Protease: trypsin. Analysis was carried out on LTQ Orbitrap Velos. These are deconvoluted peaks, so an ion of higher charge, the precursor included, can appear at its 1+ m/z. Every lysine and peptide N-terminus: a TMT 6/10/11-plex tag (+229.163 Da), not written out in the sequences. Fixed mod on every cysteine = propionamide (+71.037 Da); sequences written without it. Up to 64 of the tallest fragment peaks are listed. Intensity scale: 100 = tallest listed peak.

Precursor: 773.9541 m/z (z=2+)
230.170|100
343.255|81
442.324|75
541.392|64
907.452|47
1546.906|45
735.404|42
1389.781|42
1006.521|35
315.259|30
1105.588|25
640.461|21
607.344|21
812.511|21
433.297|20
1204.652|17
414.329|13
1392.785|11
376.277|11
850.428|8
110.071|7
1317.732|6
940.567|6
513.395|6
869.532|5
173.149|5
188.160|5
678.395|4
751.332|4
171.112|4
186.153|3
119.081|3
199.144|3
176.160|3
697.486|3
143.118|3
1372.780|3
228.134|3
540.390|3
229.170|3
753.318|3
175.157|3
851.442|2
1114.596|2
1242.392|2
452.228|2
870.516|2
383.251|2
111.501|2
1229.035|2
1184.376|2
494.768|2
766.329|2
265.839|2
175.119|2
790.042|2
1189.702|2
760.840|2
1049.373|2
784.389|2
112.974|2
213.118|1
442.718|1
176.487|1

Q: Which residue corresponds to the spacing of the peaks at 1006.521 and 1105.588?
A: They sit 99.067 apart, and that matches valine (V) (residue mass 99.068).

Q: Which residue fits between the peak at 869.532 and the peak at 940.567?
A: The residue matching the gap of 71.035 is alanine (A), residue mass 71.037.

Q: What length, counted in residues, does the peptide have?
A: 11 residues in total.

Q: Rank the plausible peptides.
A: LVVVGDGACGK, probability 99%

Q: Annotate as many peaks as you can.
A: {"199.14": "internal-VV", "230.17": "tag ion", "315.26": "a1", "343.26": "b1", "376.28": "y1", "414.33": "a2", "433.30": "y2", "442.32": "b2", "513.40": "a3", "541.39": "b3", "607.34": "y3", "640.46": "b4", "697.49": "b5", "735.40": "y5", "812.51": "b6", "850.43": "y6", "869.53": "b7", "907.45": "y7", "940.57": "b8", "1006.52": "y8", "1105.59": "y9", "1204.65": "y10", "1546.91": "parent"}

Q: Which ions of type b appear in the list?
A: b1, b2, b3, b4, b5, b6, b7 and b8.

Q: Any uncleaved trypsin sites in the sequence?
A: Missed sites: 0.

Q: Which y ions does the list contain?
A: y1, y2, y3, y5, y6, y7, y8, y9 and y10.